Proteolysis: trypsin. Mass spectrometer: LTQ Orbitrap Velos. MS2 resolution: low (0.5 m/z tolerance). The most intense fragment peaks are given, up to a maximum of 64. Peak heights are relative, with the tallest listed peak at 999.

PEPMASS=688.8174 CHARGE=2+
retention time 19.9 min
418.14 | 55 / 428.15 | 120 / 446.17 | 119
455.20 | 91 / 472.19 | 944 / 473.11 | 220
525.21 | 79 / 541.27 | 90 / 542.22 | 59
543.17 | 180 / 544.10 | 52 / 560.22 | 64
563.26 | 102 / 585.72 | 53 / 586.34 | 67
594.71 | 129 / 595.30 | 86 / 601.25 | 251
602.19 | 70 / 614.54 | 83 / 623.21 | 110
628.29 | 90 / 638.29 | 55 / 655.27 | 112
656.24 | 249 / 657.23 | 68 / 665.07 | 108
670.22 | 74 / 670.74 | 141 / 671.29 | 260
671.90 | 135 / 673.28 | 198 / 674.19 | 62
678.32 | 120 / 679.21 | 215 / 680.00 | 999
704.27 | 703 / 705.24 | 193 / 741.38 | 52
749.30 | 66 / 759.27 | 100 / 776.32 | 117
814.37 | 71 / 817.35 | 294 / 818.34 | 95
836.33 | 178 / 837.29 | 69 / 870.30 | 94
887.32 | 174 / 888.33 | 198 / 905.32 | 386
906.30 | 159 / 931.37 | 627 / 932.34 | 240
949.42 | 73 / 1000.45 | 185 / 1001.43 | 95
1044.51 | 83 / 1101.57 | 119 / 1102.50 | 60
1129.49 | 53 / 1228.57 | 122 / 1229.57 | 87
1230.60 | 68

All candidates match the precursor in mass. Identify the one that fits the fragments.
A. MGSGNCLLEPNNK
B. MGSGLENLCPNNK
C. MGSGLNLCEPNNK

C, that is, MGSGLNLCEPNNK. The b and y ion matches total 9 for A, 9 for B and 15 for C.

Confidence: very strong
Annotation:
418.14 a5
428.15 b5-H2O
446.17 b5
455.20 y4-NH3
472.19 y4
473.11 y4+i
543.17 b6-NH3
544.10 b6-NH3+i
560.22 b6
585.72 y11-H2O^2
594.71 y11^2
601.25 y5
602.19 y5+i
623.21 y12^2
655.27 b7-H2O
656.24 b7-NH3
657.23 b7-NH3+i
673.28 b7
674.19 b7+i
680.00 parent-H2O^2
704.27 y6
705.24 y6+i
759.27 b8-NH3
776.32 b8
817.35 y7
818.34 y7+i
887.32 b9-H2O
888.33 b9-NH3
905.32 b9
906.30 b9+i
931.37 y8
932.34 y8+i
1044.51 y9
1101.57 y10
1102.50 y10+i